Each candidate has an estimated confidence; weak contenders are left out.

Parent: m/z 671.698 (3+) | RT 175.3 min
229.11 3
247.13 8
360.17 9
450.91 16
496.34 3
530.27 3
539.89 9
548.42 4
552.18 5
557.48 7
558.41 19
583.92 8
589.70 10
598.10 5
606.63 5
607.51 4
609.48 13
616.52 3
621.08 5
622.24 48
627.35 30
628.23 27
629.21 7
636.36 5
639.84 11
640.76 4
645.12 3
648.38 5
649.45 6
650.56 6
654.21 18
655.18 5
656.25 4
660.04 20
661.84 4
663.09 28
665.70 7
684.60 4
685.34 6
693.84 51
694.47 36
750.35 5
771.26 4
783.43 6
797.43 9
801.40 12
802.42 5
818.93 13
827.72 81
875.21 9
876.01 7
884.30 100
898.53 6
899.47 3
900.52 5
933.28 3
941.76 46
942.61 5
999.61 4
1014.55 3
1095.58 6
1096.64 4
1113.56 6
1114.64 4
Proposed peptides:
1. [TMT6plex]-QATVGDVNTDRPGLLDL	99%
Molecular formula: C83[13C]4H146N23[15N]O30; Matched intensity: 55%; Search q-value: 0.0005; Observed mass: 2012.072 Da; Peptide ends: one end was not made by the enzyme
Matched peaks:
229.11 3 y2-H2O
247.13 8 y2
360.17 9 y3
450.91 16 b7++
496.34 3 ?
530.27 3 ?
539.89 9 ?
548.42 4 ?
552.18 5 ?
557.48 7 y10++
558.41 19 b9++
583.92 8 ?
589.70 10 ?
598.10 5 ?
606.63 5 ?
607.51 4 ?
609.48 13 y6-H2O
616.52 3 ?
621.08 5 ?
622.24 48 ?
627.35 30 y6
628.23 27 ?
629.21 7 ?
636.36 5 ?
639.84 11 ?
640.76 4 ?
645.12 3 ?
648.38 5 ?
649.45 6 ?
650.56 6 ?
654.21 18 ?
655.18 5 ?
656.25 4 ?
660.04 20 ?
661.84 4 ?
663.09 28 ?
665.70 7 ?
684.60 4 ?
685.34 6 ?
693.84 51 b11++
694.47 36 ?
750.35 5 ?
771.26 4 ?
783.43 6 ?
797.43 9 ?
801.40 12 b6
802.42 5 b6 isotope
818.93 13 b14-NH3++ or b14-H2O++
827.72 81 b14++
875.21 9 b15-H2O++
876.01 7 ?
884.30 100 b15++
898.53 6 y8
899.47 3 y8 isotope
900.52 5 b7
933.28 3 ?
941.76 46 b16++
942.61 5 ?
999.61 4 y9
1014.55 3 b8
1095.58 6 ?
1096.64 4 ?
1113.56 6 y10
1114.64 4 y10 isotope

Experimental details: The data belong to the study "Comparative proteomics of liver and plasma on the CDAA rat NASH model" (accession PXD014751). Species sampled: Rattus norvegicus. Recorded for this sample: strain: Han Wistar (RjHan:WI); time: 12 weeks on diet; diet: CDAA and CSAA animals mixed in one TMT plex. Cleavage enzyme: trypsin. MS2 spectra: CID, acquired on Orbitrap Fusion Lumos. The fragment scans are low resolution (about ±0.5 m/z).